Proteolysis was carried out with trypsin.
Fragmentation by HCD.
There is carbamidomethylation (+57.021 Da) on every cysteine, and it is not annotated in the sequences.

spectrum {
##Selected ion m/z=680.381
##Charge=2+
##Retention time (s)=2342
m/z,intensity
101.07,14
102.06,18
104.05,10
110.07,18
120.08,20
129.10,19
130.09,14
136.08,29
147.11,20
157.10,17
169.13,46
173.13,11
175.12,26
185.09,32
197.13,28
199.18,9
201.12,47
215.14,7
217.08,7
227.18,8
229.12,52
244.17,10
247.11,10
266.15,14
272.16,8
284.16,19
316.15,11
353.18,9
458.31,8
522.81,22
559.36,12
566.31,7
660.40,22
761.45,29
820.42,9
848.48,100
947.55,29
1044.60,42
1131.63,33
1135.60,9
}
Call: VESPVSTTTGILR [99%]
Modified residues: none | Bond coverage: 9 of 12 | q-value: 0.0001 | Neutral mass: 1358.747 Da
Matched peaks:
- immonium E, 102.06
- internal-SP-CO, 157.10
- internal-PV-CO, 169.13
- y1+, 175.12
- internal-SP, 185.09
- internal-PV, 197.13
- internal-IL-CO, 199.18
- a2+, 201.12
- internal-ES, 217.08
- internal-IL, 227.18
- b2+, 229.12
- internal-SPV-H2O, 266.15
- internal-TGI, 272.16
- internal-SPV, 284.16
- b3+, 316.15
- y4+, 458.31
- y10++, 522.81
- y5+, 559.36
- y6+, 660.40
- y7+, 761.45
- y8+, 848.48
- y9+, 947.55
- y10+, 1044.60
- y11+, 1131.63